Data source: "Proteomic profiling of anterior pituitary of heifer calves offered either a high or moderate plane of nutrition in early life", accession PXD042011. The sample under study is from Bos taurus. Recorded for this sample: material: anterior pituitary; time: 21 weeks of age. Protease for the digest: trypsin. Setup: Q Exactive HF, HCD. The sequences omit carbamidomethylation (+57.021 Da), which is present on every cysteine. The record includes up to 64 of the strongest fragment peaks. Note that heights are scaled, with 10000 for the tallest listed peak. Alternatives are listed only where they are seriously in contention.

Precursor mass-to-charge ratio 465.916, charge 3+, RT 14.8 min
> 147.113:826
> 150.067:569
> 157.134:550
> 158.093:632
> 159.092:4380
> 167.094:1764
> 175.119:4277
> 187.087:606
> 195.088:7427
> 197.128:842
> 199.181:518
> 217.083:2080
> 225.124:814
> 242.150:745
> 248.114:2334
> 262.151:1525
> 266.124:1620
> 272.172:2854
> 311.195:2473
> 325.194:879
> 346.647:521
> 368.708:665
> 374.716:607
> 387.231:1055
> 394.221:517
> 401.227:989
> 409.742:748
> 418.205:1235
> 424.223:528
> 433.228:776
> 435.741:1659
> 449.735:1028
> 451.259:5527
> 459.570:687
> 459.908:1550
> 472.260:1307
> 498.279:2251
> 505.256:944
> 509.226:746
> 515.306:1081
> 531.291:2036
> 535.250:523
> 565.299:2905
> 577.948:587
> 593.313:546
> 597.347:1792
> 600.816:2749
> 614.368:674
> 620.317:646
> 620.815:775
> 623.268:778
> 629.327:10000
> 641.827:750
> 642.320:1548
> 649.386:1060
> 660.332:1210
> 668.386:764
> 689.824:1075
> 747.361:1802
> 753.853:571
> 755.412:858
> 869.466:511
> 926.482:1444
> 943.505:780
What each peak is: [(175.119, "y1"), (418.205, "y3"), (531.291, "y4"), (660.332, "y5"), (747.361, "y6"), (641.827, "y10^2+"), (649.386, "b5"), (325.194, "b5^2+"), (368.708, "b6^2+"), (433.228, "b7^2+"), (158.093, "y1-17"), (642.320, "y5-18"), (424.223, "b7-18^2+"), (199.181, "a2"), (459.908, "precursor-18^3+")]
Possible identities:
  LLREHSELQDR (99%)
Chemical formula: C58H98N20O20; Theoretical neutral mass: 1394.7266 Da; Share of listed intensity explained: 20%; Cleavages seen: 6 of 10; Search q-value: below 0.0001; Protein's organism: Bos taurus; Observed mass: 1394.726 Da; Order taken from the database: L2-H5, Q9-D10